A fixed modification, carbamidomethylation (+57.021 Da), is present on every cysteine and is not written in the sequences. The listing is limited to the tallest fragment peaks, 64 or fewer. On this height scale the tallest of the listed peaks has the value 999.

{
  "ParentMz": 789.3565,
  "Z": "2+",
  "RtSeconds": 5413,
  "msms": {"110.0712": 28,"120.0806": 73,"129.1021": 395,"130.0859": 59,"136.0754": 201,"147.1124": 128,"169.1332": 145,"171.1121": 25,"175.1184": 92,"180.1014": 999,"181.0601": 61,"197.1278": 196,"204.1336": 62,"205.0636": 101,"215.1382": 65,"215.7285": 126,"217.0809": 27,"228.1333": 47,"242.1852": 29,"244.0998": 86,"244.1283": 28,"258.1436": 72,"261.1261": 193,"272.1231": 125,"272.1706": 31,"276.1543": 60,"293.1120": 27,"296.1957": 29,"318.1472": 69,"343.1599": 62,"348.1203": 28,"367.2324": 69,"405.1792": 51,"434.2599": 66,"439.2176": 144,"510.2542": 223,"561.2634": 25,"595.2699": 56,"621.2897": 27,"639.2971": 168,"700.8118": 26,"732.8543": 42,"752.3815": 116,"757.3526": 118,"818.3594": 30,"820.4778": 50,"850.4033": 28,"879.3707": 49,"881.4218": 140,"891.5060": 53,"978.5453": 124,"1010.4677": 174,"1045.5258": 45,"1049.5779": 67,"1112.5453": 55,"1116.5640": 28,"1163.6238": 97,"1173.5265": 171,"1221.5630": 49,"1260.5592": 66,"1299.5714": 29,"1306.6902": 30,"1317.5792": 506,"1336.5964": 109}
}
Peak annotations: {"y1-H2O": 129.1021, "y1-NH3": 130.0859, "immonium Y": 136.0754, "y1": 147.1124, "b2-CH4SO": 197.1278, "y2-H2O": 258.1436, "b2": 261.1261, "y2": 276.1543, "b3": 318.1472, "b4": 405.1792, "y3": 439.2176, "y4": 510.2542, "y5-H2O": 621.2897, "y5": 639.2971, "y6": 752.3815, "precursor-CH4SO 2+": 757.3526, "y7": 881.4218, "y8": 1010.4677, "y9": 1173.5265, "y10": 1260.5592, "y11-H2O": 1299.5714, "y11": 1317.5792}
Candidate: LM(ox)GSYEEIEAYEK
Probability correct: 99%
Competing matches: none in contention
Share of listed intensity explained: 49%
Bonds covered: 11 of 12
Measured neutral mass: 1576.698 Da
Residues whose order the peaks leave open: L1-M2

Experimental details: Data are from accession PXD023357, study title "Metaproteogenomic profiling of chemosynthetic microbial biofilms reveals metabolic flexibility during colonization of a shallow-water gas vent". Conditions of this sample: organism: microbial mat metagenome (Epsilon- and Gammaproteobacteria); material: filamentous microbial biofilm; setting: shallow-water marine gas vent, about 3 m depth; extract: total protein, Laemmli buffer and urea, in-gel trypsin digest; method: label-free nanoLC-MS/MS, C18, Q Exactive HF, data-dependent acquisition. Protease used: trypsin.